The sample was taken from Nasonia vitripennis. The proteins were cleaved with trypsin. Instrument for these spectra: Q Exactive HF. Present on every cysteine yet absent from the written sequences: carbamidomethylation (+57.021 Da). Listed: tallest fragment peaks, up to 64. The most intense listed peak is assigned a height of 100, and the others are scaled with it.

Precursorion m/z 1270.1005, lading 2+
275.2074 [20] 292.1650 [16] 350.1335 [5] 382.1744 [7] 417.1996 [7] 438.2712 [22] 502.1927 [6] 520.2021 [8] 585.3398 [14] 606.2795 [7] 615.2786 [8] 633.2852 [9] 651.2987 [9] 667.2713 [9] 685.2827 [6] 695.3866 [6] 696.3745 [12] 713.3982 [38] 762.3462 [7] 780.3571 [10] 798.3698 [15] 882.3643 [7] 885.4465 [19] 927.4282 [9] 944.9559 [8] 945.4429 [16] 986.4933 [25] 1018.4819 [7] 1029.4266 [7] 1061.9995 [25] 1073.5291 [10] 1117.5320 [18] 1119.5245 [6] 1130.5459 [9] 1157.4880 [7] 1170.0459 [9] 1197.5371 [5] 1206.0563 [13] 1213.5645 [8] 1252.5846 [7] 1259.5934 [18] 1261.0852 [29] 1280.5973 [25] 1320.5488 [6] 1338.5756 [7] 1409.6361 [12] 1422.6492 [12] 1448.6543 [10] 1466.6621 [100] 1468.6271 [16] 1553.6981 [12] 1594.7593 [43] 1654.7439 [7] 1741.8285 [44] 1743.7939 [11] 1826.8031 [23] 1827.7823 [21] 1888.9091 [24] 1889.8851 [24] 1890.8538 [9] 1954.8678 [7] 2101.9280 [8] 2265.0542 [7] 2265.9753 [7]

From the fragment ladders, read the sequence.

Precursor record: m/z 1270.1005 | charge 2+ | neutral mass 2538.186 Da.

y ladder (C-terminus first), start = water + proton (19.018):
y2 275.2074: +256.1896 = perhaps K + K
y3 438.2712: +163.0638 = Y
y4 585.3398: +147.0686 = F
y5 713.3982: +128.0584 = Q
y7 885.4465: +172.0483 = a gap that could be D + G
y8 986.4933: +101.0468 = T
y9 1117.5320: +131.0387 = M
y10 1280.5973: +163.0653 = Y
y11 1409.6361: +129.0388 = E
y12 1466.6621: +57.0260 = G
y13 1594.7593: +128.0972 = K
y14 1741.8285: +147.0692 = F
y15 1888.9091: +147.0806 = F
MH+ minus the last y ion: 650.28 = a gap of unknown composition

b ladder, starting at 1.007 for a proton, read from the N-terminus:
b? 417.1996: +416.1923 = a gap of unknown composition
b? 651.2987: +234.0991 = a gap that could be A + Y, or F + S, or H + P
b? 798.3698: +147.0711 = F
b? 945.4429: +147.0731 = F
b? 1073.5291: +128.0862 = K
b? 1130.5459: +57.0168 = G
b? 1259.5934: +129.0475 = E
b? 1422.6492: +163.0558 = Y
b? 1553.6981: +131.0489 = M
b? 1654.7439: +101.0458 = T
b? 1826.8031: +172.0592 = a gap that could be D + G
b? 1954.8678: +128.0647 = Q
b? 2101.9280: +147.0602 = F
Remaining mass between the last b ion and MH+ - H2O: 419.26 = a gap of unknown composition

What the steps support is (416.1923 Da)(234.0991 Da)FFKGEYMT(172.0592 Da)QFY(256.1896 Da); they leave the rest open.

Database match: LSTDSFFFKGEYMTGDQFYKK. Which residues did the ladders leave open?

416.1923: LSTD, 416.191 by calculation
234.0991: SF, 234.100 by calculation
172.0592: GD, 172.048 by calculation
256.1896: KK, 256.190 by calculation
The whole peptide comes to 2538.178 Da, against 2538.186 measured.

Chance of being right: 0.99
Peak labels:
mz,ion
275.2074,y2
292.1650,int YK
350.1335,int DSF
382.1744,int SFF
417.1996,b4
438.2712,y3
585.3398,y4
633.2852,b6-18
651.2987,b6
696.3745,y5-17
713.3982,y5
780.3571,b7-18
798.3698,b7
885.4465,y7
927.4282,b8-18
944.9559,y15^2
945.4429,b8
986.4933,y8
1018.4819,y16^2
1061.9995,y17^2
1073.5291,b9
1117.5320,y9
1119.5245,y18^2
1130.5459,b10
1170.0459,y19^2
1213.5645,y20^2
1259.5934,b11
1261.0852,precursor-18^2
1280.5973,y10
1409.6361,y11
1422.6492,b12
1448.6543,y12-18
1466.6621,y12
1553.6981,b13
1594.7593,y13
1654.7439,b14
1741.8285,y14
1826.8031,b16
1888.9091,y15
1954.8678,b17
2101.9280,b18